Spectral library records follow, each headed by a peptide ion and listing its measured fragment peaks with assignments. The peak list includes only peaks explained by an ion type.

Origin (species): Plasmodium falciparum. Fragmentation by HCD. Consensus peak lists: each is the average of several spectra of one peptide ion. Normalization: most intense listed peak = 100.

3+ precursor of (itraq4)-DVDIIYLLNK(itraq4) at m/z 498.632
136.076 = 86 immonium Y,
145.109 = 15 cleaved tag,
260.137 = 6 b1,
291.216 = 92 y1,
359.207 = 5 b2,
388.234 = 17 y2-NH3,
405.260 = 64 y2,
474.234 = 100 b3,
518.345 = 43 y3,
559.323 = 7 a4,
587.319 = 78 b4,
631.430 = 13 y4,
700.404 = 39 b5,
794.494 = 7 y5,
863.468 = 6 b6
How sure: 0.99